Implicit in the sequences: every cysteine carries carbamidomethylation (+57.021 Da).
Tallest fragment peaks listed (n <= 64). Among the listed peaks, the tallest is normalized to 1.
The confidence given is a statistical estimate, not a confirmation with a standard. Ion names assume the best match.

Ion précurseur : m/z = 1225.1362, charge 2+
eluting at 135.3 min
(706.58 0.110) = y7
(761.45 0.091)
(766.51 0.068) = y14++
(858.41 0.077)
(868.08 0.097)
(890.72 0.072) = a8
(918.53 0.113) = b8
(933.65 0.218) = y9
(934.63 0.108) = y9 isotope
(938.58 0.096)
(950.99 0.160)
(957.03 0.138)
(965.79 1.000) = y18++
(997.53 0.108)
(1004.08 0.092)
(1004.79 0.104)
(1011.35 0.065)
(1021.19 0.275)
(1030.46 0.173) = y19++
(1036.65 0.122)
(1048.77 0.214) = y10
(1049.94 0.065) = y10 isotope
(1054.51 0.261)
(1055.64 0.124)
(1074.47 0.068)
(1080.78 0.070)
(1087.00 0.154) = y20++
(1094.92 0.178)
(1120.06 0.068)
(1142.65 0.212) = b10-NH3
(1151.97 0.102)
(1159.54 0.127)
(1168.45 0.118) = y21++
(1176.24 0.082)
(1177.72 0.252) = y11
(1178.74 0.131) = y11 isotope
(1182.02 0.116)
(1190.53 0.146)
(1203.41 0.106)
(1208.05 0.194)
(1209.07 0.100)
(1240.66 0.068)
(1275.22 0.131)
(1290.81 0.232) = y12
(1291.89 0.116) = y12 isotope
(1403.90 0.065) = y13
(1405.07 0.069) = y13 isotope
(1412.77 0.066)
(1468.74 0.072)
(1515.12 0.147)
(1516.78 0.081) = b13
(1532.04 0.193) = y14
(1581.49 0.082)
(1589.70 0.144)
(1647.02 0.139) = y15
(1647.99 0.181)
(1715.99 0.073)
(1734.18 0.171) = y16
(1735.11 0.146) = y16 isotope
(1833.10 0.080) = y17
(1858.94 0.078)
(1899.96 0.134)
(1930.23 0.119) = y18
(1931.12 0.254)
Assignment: NYIEPVSDQIIEDNLGGIFGKK - 99%
Modified residues: none
Chemical formula: C110H173N27O36
Calculated mass: 2448.2537 Da
Explained intensity: 49%
Bonds covered: 14 of 21
From protein: Glutamyl-aminopeptidase (NWMN_2354, A0A0H3KEZ7)
Location: 30-51
Precursor neutral mass: 2448.258 Da

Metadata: Material from Staphylococcus aureus subsp. aureus str. Newman was analysed. The proteins had been digested by trypsin. Peptide fragmentation: CID. Fragment masses are of low resolution, good to about 0.5 m/z.